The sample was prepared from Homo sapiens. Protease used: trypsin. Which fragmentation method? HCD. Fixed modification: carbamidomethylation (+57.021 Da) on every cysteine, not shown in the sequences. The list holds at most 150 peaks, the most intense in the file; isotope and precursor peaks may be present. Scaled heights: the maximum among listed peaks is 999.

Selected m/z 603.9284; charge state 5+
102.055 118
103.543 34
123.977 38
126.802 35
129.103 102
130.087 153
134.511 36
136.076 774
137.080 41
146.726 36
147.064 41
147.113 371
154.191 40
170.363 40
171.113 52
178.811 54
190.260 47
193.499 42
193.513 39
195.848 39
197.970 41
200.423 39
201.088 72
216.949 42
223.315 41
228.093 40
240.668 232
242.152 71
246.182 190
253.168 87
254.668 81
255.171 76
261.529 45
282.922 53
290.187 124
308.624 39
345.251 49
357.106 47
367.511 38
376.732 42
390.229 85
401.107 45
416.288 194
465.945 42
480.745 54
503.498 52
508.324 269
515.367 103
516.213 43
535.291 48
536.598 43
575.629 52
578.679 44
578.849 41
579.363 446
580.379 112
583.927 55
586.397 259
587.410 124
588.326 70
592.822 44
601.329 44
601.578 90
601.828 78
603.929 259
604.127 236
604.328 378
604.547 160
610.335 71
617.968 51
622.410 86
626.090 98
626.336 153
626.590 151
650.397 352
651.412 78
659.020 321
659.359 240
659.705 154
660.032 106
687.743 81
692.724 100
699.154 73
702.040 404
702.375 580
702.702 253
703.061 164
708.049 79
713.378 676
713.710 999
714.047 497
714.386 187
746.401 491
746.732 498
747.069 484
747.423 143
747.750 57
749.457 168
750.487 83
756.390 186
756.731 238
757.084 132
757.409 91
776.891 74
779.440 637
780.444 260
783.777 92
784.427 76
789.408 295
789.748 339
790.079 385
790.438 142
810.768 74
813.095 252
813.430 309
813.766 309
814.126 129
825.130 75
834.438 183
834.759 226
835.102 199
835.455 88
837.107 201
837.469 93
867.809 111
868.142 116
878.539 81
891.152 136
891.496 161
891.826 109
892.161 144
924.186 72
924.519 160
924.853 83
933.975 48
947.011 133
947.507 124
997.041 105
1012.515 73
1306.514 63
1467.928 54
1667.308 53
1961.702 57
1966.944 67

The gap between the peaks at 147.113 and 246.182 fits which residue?
The step is 99.069; valine (V) has residue mass 99.068 and matches it.

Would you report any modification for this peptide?
Yep: acetylation on the N-terminus.

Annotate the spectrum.
y1 +K	147.113
y2 +V	246.182
y3 +V	345.251
y4 +A	416.288
y6 +AV	586.397
y7 +Y	749.457
y17(3+)	659.020
y18(3+) +Y	713.378
y19(3+) +V	746.401
y20(3+) +E	789.408
y21(3+) +A	813.095
b4	508.324
b4(2+)	254.668
b5 +A	579.363
b5(2+)	290.187
b6 +A	650.397
b7 +E	779.440
b7(2+)	390.229
b18(3+)	702.040
b19(3+) +Y	756.390
b21(3+) +YA	834.438
y1-H2O	129.103
y1-NH3	130.087
precursor(5+)	603.929
internal VA	171.113
internal AE	201.088
internal VAA	242.152
imm(E)	102.055
imm(Y)	136.076
imm(Y) 13C	137.080
precursor(5+) 13C	604.127
precursor(5+) 13C2	604.328
y17(3+) 13C	659.359
b18(3+) 13C	702.375
y18(3+) 13C	713.710
y18(3+) 13C2	714.047
y18(3+) 13C3	714.386
y19(3+) 13C	746.732
y19(3+) 13C2	747.069
b19(3+) 13C	756.731
b7 13C	780.444
y20(3+) 13C	789.748
y20(3+) 13C2	790.079
y21(3+) 13C	813.430
y21(3+) 13C2	813.766

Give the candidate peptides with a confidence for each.
[Acetyl]-LRPVAAEVYGTERQPRTHYYAVAVVK (secure, 99%)

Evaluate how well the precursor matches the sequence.
m/z calculated: 603.9291. Resulting error: -1.1 ppm.